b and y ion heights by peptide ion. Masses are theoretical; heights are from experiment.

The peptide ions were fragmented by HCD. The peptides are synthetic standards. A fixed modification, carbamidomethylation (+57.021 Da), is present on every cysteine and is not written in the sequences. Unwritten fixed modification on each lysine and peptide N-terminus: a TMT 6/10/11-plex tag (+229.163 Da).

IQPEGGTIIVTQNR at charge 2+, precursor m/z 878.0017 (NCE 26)
175.119	8	y1
343.254	57	b1
417.220	4	y3
471.313	100	b2
518.268	9	y4
617.337	9	y5
697.408	17	b4
706.878	3	y13^2
730.421	5	y6
754.430	3	b5
843.505	3	y7
912.499	3	b7
1025.583	5	b8
1058.595	10	y10
1138.667	7	b9
1237.735	7	b10
1284.691	45	y12
1412.749	15	y13

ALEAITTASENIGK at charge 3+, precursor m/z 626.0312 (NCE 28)
376.276	18	y1
433.297	100	y2
546.381	18	y3
614.371	22	b4
660.424	24	y4
727.455	30	b5
789.467	6	y5
828.503	13	b6
876.499	13	y6
929.551	9	b7
1000.588	8	b8
1087.620	7	b9

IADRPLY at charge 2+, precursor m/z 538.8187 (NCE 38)
182.081	22	y1
295.165	12	y2
343.213	100	b4^2
343.254	45	b1
391.740	10	b5^2
392.218	33	y3
414.291	38	b2
448.282	33	b6^2
529.318	99	b3
548.319	73	y4
663.346	5	y5
685.419	10	b4
734.383	45	y6

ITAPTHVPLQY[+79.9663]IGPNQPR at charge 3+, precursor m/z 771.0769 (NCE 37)
175.119	5	y1
272.172	22	y2
343.254	13	b1
400.230	6	y3
425.753	56	b6^2
444.302	13	b2
475.287	12	b7^2
514.273	2	y4
515.339	53	b3
523.813	1	b8^2
576.763	2	y9^2
580.355	2	b9^2
611.326	18	y5
612.392	3	b4
633.306	2	y10^2
644.385	2	b10^2
668.347	47	y6
681.832	8	y11^2
713.440	100	b5
765.900	2	b11^2
781.432	18	y7
850.498	36	b6
949.567	12	b7
1024.461	14	y8
1152.520	3	y9
1362.657	45	y11
1461.725	2	y12